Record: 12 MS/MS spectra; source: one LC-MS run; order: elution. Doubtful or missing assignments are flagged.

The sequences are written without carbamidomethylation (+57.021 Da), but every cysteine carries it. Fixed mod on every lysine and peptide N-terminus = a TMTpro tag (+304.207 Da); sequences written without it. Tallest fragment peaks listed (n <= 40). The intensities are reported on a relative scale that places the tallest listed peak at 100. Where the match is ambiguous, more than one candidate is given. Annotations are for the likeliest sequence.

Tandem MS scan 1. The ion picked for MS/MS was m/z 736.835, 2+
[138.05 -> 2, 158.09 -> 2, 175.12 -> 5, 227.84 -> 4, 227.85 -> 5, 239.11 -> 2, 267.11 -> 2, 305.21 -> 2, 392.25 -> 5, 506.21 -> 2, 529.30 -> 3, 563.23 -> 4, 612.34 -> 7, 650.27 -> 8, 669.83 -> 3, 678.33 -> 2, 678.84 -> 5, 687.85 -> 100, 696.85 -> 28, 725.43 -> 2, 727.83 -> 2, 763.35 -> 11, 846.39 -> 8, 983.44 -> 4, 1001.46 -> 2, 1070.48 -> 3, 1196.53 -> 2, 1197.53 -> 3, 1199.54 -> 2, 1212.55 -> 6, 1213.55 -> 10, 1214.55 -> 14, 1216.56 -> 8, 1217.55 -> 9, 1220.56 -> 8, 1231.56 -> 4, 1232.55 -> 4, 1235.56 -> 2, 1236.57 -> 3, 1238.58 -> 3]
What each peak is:
158.09 y1-NH3
175.12 y1
305.21 cleaved tag
392.25 b1
506.21 y5
529.30 b2
563.23 y6
612.34 b3-H3PO4
650.27 y7
687.85 precursor-H3PO4^2+
725.43 b4-H3PO4
727.83 precursor-H2O^2+
763.35 y8
846.39 y9-H3PO4
983.44 y10-H3PO4
Assignment: SHT[Phospho]LSGGCGGR (firm, 99%)

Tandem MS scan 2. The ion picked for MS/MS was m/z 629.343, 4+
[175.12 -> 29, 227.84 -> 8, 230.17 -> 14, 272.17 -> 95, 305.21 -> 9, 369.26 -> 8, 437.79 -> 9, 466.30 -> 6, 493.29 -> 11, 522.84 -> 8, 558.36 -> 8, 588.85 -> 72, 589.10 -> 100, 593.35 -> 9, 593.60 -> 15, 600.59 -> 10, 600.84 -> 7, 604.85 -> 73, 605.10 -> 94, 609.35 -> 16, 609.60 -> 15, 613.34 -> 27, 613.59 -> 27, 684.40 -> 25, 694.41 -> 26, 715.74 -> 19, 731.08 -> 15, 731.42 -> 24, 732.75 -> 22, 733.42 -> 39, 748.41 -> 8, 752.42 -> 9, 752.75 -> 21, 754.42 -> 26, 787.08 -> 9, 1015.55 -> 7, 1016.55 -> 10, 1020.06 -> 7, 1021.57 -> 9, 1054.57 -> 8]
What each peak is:
175.12 y1
272.17 y2
305.21 cleaved tag
369.26 b1^2+
437.79 b2^2+
466.30 b3^2+
522.84 b4^2+
558.36 b5^2+
604.85 precursor-H3PO4^4+
605.10 precursor-H3PO4^4+ isotope
613.34 precursor-CH4SO^4+
613.59 precursor-CH4SO^4+ isotope
684.40 b7^2+
Assignment: KHGLAHDEM[Oxidation]KS[Phospho]PR (firm, 99%)

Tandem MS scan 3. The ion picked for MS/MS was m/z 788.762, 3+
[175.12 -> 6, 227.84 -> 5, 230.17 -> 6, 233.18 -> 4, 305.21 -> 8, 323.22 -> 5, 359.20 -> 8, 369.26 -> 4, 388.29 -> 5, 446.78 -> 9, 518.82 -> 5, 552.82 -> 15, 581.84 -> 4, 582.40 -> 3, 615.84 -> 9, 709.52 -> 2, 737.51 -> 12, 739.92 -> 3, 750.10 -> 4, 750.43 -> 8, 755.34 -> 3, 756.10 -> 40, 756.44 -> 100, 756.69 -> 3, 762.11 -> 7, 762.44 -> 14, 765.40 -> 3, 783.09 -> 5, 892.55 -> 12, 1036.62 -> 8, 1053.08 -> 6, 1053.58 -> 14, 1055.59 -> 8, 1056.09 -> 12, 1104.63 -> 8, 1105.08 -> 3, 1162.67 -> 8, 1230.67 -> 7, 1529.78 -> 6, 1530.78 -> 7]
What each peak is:
175.12 y1
305.21 cleaved tag
359.20 y3
369.26 b1^2+
446.78 y5^2+
518.82 b4^2+
552.82 y7^2+
581.84 b6-H3PO4^2+
615.84 y9-H3PO4^2+
709.52 a1
737.51 b1
756.10 precursor-H3PO4^3+
756.44 precursor-H3PO4^3+ isotope
765.40 y12-H3PO4^2+
783.09 precursor-NH3^3+
892.55 y5
1036.62 b4
1104.63 y7
1162.67 b6-H3PO4
1230.67 y9-H3PO4
1529.78 y12-H3PO4
1530.78 y12-H3PO4 isotope
Assignment: KPSDGS[Phospho]PDTKPSR (firm, 99%)

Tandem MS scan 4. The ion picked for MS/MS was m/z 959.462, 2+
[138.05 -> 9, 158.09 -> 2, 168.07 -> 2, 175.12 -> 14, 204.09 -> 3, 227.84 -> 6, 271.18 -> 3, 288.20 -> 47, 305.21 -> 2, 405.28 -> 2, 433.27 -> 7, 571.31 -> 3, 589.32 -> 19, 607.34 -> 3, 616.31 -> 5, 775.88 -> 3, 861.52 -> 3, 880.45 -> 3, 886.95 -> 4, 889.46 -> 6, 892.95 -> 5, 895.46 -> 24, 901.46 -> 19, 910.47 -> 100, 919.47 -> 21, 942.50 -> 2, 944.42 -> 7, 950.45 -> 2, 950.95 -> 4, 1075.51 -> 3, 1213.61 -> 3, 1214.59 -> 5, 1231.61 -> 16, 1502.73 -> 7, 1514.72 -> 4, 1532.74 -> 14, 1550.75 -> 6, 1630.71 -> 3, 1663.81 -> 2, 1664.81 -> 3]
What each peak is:
158.09 y1-NH3
175.12 y1
271.18 y2-NH3
288.20 y2
305.21 cleaved tag
405.28 a1
433.27 b1
589.32 b3-H3PO4
616.31 y10^2+
910.47 precursor-H3PO4^2+
950.45 precursor-H2O^2+
950.95 precursor-NH3^2+
1213.61 y10-H2O
1214.59 y10-NH3
1231.61 y10
1532.74 b11-H3PO4
1630.71 b11
Assignment: QSS[Phospho]PPRNNYSDLR (good, 85%)

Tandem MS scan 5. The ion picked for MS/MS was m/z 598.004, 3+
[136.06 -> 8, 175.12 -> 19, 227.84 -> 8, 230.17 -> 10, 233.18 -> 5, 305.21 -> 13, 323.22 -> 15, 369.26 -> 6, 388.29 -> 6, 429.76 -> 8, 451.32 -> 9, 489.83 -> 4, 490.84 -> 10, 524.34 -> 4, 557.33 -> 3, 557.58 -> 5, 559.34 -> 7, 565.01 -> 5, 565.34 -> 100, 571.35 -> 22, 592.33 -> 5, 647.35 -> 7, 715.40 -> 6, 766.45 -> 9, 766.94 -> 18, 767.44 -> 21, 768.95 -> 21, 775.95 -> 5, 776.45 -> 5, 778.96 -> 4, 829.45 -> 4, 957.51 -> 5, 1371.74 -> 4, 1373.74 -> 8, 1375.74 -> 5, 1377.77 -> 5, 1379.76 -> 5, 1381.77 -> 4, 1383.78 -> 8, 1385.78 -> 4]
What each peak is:
175.12 y1
305.21 cleaved tag
369.26 b1^2+
489.83 b3^2+
524.34 b4-H3PO4^2+
565.34 precursor-H3PO4^3+
592.33 precursor-NH3^3+
647.35 y6
829.45 y8-H3PO4
957.51 y9-H3PO4
Assignment: KQLS[Phospho]SQGTVR (firm, 98%)

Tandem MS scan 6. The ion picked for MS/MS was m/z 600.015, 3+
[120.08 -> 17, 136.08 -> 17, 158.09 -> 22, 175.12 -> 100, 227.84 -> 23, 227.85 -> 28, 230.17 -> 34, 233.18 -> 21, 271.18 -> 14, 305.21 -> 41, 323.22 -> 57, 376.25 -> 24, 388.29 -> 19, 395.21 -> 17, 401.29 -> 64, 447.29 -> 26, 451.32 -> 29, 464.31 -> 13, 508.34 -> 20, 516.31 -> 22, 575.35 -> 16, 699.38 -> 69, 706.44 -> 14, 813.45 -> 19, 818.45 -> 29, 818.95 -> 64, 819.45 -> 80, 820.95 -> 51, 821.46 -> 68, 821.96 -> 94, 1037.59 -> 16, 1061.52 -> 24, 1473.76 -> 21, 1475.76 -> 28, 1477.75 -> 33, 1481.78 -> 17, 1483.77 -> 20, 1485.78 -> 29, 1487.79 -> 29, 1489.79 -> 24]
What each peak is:
158.09 y1-NH3
175.12 y1
271.18 y2-NH3
305.21 cleaved tag
401.29 y3
516.31 y4
699.38 b7^2+
1061.52 y9
Assignment: KNQSSEDILR (good, 90%)

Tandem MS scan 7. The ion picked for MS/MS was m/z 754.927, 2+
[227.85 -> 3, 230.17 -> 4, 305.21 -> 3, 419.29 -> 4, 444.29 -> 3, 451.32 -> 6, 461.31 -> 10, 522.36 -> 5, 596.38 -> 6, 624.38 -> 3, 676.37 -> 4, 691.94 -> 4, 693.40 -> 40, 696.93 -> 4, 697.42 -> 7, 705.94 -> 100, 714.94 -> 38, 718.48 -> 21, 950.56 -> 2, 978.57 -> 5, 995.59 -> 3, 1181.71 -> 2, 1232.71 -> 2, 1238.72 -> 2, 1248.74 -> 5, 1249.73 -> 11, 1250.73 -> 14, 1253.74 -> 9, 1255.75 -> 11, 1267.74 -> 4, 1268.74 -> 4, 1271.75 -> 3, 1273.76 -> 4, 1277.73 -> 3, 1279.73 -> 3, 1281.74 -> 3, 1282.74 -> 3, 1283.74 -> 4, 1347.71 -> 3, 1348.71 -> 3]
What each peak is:
305.21 cleaved tag
451.32 y1
461.31 b1
522.36 y2
596.38 a2
624.38 b2
693.40 b3-H3PO4
705.94 precursor-H3PO4^2+
718.48 y4
950.56 y6-H3PO4
Assignment: RYS[Phospho]PVAK (firm, 99%)

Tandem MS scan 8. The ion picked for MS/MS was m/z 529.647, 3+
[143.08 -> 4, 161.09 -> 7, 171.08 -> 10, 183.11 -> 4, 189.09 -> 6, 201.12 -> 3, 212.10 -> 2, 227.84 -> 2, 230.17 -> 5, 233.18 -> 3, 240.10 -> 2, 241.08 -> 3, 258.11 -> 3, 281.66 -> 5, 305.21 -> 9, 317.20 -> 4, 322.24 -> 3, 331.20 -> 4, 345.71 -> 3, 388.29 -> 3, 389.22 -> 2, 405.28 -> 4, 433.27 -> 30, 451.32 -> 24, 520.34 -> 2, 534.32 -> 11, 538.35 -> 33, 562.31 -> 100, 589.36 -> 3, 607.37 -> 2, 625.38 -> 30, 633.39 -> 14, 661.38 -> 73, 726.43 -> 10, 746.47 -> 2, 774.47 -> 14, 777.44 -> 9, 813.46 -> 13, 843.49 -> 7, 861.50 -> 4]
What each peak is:
161.09 internal ST-CO
171.08 internal ST-H2O
183.11 internal IS-H2O
189.09 internal ST
201.12 internal IS
305.21 cleaved tag
405.28 a1
433.27 b1
451.32 y1
520.34 y2-H2O
534.32 a2
538.35 y2
562.31 b2
607.37 y3-H2O
625.38 y3
633.39 a3
661.38 b3
726.43 y4
746.47 a4
774.47 b4
813.46 y5
843.49 b5-H2O
861.50 b5
Assignment: QEVISTSSK (firm, 99%)

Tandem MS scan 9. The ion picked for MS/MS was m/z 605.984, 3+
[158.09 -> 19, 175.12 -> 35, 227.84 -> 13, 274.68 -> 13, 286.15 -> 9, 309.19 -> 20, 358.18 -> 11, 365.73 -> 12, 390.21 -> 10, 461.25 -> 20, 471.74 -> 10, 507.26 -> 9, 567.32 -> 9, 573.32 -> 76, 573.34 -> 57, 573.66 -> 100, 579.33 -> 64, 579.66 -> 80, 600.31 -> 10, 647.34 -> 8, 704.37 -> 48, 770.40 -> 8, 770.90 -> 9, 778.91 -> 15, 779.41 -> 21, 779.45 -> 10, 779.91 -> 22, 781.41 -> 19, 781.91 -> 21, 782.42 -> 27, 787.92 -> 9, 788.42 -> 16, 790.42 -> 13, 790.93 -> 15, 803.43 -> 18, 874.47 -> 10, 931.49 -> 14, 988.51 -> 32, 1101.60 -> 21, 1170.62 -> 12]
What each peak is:
158.09 y1-NH3
175.12 y1
274.68 b2^2+
286.15 y3-NH3
309.19 b3-H3PO4^2+
358.18 b3^2+
365.73 b4-H3PO4^2+
390.21 y4
461.25 y5
471.74 b6^2+
507.26 b7^2+
573.32 precursor-H3PO4^3+
573.66 precursor-H3PO4^3+ isotope
600.31 precursor-NH3^3+
647.34 y7
704.37 y8
803.43 y9
874.47 y10
931.49 y11
988.51 y12
1101.60 y13
1170.62 y14-H3PO4
Assignment: SRS[Phospho]LGGAVGSVASGAR (good, 95%)

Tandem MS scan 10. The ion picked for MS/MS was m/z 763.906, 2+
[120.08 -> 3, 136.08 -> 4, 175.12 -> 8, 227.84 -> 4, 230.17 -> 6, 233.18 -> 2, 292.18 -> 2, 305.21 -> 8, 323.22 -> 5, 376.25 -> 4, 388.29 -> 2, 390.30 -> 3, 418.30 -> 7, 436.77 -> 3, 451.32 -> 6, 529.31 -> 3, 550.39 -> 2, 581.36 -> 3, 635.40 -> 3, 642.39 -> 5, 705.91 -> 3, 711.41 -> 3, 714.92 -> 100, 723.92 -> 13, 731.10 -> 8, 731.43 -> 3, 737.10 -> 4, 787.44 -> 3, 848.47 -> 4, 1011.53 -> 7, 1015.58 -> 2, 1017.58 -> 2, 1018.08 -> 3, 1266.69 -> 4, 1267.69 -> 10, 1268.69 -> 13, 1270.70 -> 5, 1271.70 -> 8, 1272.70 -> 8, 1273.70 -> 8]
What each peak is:
136.08 immonium Y
175.12 y1
305.21 cleaved tag
390.30 a1
418.30 b1
529.31 y5
581.36 b2
642.39 y6
711.41 y7-H3PO4
714.92 precursor-H3PO4^2+
787.44 b4-H3PO4
848.47 y8-H3PO4
1011.53 y9-H3PO4
Assignment: LYHS[Phospho]LGPVTR (firm, 99%)

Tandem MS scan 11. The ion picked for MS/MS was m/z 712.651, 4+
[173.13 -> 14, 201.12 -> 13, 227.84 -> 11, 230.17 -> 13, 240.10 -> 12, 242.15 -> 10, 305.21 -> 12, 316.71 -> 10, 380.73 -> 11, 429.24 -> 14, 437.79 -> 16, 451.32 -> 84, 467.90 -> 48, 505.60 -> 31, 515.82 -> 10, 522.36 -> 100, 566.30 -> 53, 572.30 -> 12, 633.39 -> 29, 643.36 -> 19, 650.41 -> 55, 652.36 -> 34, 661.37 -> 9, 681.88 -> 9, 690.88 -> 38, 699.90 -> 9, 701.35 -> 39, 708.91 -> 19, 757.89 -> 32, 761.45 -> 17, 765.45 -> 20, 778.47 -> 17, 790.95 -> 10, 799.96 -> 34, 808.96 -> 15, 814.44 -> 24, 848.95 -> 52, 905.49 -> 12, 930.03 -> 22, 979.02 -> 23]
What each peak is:
173.13 internal LS-CO
201.12 internal LS
242.15 internal LQ
305.21 cleaved tag
437.79 b2^2+
451.32 y1
467.90 b7^3+
505.60 b8^3+
515.82 b4-H3PO4^2+
522.36 y2
572.30 b10^3+
633.39 y3-NH3
650.41 y3
652.36 b7-H3PO4^2+
701.35 b7^2+
708.91 b8-H3PO4^2+
757.89 b8^2+
761.45 y4-NH3
765.45 b9-H3PO4^2+
778.47 y4
808.96 b10-H3PO4^2+
814.44 b9^2+
848.95 b10-H2O^2+
905.49 b11-H2O^2+
930.03 b12-H3PO4^2+
979.02 b12^2+
Assignment: KHSS[Phospho]TGDLLSLELQQAK (fair, 65%); else KHS[Phospho]STGDLLSLELQQAK (speculative, 30%)

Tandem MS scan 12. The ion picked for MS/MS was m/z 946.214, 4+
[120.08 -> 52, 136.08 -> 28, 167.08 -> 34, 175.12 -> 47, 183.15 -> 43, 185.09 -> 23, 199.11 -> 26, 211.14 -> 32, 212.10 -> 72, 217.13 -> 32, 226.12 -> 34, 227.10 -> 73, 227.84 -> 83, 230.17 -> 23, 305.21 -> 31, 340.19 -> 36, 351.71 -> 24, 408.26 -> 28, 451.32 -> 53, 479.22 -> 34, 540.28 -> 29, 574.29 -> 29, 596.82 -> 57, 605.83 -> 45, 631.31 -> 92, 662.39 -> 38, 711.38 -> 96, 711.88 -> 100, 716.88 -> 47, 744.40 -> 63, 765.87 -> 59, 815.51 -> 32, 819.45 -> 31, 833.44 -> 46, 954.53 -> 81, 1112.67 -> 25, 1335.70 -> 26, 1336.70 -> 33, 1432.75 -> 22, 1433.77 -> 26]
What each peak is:
120.08 immonium F
167.08 internal PS-H2O
175.12 y1
183.15 internal LP-CO
185.09 internal PS
199.11 internal PE-CO
211.14 internal LP
212.10 internal PN
227.10 internal PE
305.21 cleaved tag
340.19 internal PEL
351.71 b4-H3PO4^2+
408.26 b5-H3PO4^2+
540.28 b7-H2O^2+
574.29 y6
596.82 b8-H2O^2+
605.83 b8^2+
631.31 y7
662.39 b10-H3PO4^2+
711.38 b10^2+
711.88 b10^2+ isotope
716.88 y15-H3PO4^2+
744.40 y8
765.87 y15^2+
815.51 b5-H3PO4
833.44 b12^2+
954.53 y10
1112.67 b8-H3PO4
1335.70 y14-H3PO4
1336.70 y14-H3PO4 isotope
1432.75 y15-H3PO4
1433.77 y15-H3PO4 isotope
Assignment: RATS[Phospho]LPSIPNPFPELCSPPSQS[Phospho]PILGGPSSAR (tentative, 60%); else RAT[Phospho]SLPSIPNPFPELCSPPSQS[Phospho]PILGGPSSAR (speculative, 15%); else RATS[Phospho]LPSIPNPFPELCSPPS[Phospho]QSPILGGPSSAR (speculative, 10%)

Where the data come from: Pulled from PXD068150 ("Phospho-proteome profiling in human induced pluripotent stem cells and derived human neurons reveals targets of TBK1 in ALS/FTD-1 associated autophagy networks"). The specimen is from Homo sapiens. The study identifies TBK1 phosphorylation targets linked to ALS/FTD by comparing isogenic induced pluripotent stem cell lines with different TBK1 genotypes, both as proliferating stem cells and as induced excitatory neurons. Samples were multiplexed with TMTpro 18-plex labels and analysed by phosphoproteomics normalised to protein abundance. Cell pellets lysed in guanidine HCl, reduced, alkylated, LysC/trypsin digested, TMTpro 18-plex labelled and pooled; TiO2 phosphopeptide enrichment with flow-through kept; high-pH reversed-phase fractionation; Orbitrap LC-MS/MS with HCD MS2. The protease used was trypsin. Tandem mass spectra were obtained by HCD.